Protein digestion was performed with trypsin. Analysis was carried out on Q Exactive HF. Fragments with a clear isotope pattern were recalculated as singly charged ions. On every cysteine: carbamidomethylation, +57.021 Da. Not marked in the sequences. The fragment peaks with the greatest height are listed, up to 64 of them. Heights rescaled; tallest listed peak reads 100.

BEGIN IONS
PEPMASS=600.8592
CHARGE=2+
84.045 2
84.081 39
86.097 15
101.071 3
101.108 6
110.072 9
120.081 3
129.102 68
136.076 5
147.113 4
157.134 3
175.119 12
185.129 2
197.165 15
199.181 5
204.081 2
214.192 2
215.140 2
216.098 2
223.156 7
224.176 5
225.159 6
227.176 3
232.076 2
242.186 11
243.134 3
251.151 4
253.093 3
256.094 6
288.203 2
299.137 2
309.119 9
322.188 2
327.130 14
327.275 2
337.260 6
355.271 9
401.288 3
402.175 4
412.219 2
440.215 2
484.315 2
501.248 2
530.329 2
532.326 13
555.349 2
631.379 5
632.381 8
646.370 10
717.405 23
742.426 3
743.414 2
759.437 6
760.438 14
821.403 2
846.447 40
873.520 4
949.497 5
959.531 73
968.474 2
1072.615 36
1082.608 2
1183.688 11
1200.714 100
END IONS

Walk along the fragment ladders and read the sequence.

Since the precursor at m/z 600.8592 has charge 2+, its neutral mass is 1199.704 Da.

The y series is read from the C-terminus and starts from water plus a proton (19.018):
y1 175.119: +156.101 = R
y2 322.188: +147.069 = F
y4 532.326: +210.138 = possibly L/I + P (order not shown)
y5 646.370: +114.044 = N
y6 717.405: +71.035 = A
y7 846.447: +129.042 = E
y8 959.531: +113.084 = L/I
y9 1072.615: +113.084 = L/I
Spacing between the final y ion and MH+: 128.10 = K

b ladder as read from the N-terminus, with a proton (1.007) as the base:
b2 242.186: +241.179 = possibly K + L/I (order not shown)
b3 355.271: +113.085 = L/I
b4 484.315: +129.044 = E
b5 555.349: +71.034 = A

Partial sequence: KLLEAN[210.138 Da]FR. I and L are not distinguished.

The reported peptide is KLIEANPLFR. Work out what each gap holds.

210.138 Da is PL, whose residues add up to 210.137.
The whole peptide comes to 1199.703 Da, against 1199.704 measured.

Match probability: 0.99
Ion assignments:
ion	m/z
y1	175.119
y2	322.188
y4	532.326
y5	646.370
y6	717.405
y7	846.447
y8	959.531
y9	1072.615
b2	242.186
b3	355.271
b4	484.315
b5	555.349
b2-H2O	224.176
b2-NH3	225.159
b3-H2O	337.260
a1	101.108
a2	214.192
a3	327.275
prec	1200.714
LI-CO internal	199.181
IE-CO internal	215.140
LI internal	227.176
IE internal	243.134
imm(E-H2O)	84.045
imm(K-NH3)	84.081
imm(L/I)	86.097
imm(F)	120.081